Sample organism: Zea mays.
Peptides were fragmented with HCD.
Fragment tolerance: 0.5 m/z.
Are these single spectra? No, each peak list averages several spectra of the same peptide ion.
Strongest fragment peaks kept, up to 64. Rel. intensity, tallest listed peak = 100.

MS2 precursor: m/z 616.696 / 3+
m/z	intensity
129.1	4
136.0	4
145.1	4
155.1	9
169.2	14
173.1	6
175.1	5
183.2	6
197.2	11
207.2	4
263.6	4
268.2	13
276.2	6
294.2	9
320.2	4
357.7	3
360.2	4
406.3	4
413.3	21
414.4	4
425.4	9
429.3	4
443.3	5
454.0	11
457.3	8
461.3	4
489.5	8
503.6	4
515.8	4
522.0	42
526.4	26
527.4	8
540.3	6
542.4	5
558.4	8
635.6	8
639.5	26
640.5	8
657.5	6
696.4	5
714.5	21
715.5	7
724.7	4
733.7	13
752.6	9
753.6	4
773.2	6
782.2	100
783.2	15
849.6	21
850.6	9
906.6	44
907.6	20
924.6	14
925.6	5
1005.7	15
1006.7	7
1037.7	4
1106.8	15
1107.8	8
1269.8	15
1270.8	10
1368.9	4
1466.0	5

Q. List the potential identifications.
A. ATLPPVYTVGPLLLHTR (prob. 99%)

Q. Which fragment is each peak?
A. 175.1 y1 | 276.2 y2 | 413.3 y3 | 207.2 y3(2+) | 526.4 y4 | 639.5 y5 | 320.2 y5(2+) | 752.6 y6 | 849.6 y7 | 425.4 y7(2+) | 906.6 y8 | 454.0 y8(2+) | 1005.7 y9 | 503.6 y9(2+) | 1106.8 y10 | 1269.8 y11 | 635.6 y11(2+) | 1368.9 y12 | 457.3 y12(3+) | 1466.0 y13 | 733.7 y13(2+) | 782.2 y14(2+) | 522.0 y14(3+) | 173.1 b2 | 773.2 y14-H2O(2+) | 155.1 b2-H2O | 268.2 b3-H2O | 924.6 b9-H2O | 145.1 a2 | 714.5 a7 | 414.4 y3 isotope | 527.4 y4 isotope | 640.5 y5 isotope | 753.6 y6 isotope | 850.6 y7 isotope | 907.6 y8 isotope | 925.6 b9-H2O isotope | 1006.7 y9 isotope | 1107.8 y10 isotope | 1270.8 y11 isotope

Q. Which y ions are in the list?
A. y1, y2, y3, y4, y5, y6, y7, y8, y9, y10, y11, y12, y13 and y14.

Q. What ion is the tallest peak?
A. m/z: 782.2 | Ion: y14(2+) | Description: the last 14 residues (PPVYTVGPLLLHTR), charge 2+